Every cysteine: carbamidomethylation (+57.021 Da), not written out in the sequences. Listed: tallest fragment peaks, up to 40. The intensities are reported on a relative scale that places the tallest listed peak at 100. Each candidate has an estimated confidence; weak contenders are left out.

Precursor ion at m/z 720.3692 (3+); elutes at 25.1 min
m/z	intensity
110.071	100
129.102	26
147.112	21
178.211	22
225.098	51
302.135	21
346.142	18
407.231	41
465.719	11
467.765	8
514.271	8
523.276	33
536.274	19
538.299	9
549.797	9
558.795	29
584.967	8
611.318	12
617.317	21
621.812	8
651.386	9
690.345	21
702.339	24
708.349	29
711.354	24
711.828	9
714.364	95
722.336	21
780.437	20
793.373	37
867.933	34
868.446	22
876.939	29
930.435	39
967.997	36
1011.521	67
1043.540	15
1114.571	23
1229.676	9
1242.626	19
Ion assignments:
110.071  imm(H)
129.102  y1-H2O
147.112  y1
225.098  b2
407.231  y3
465.719  y8++
514.271  b9-H2O++
523.276  b9++
536.274  y4
538.299  b5
549.797  b10-H2O++
558.795  b10++
621.812  y11++
651.386  b6
690.345  y12++
714.364  precursor-H2O+++
722.336  y6
780.437  b7
793.373  y7
867.933  y15++
868.446  y15++ M+1
876.939  b16++
930.435  y8
967.997  y17++
1011.521  y18++
1114.571  y10
1229.676  b11
1242.626  y11
Assignment: HSSLLIEHQALHAGEEPYK
Confidence: 99%
Chemical formula: C96H147N27O30
Calculated mass: 2158.0807 Da
Precursor neutral mass: 2158.086 Da

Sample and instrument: Fragment spectra were generated by HCD and measured on Orbitrap Fusion ETD. The peptides are synthetic standards.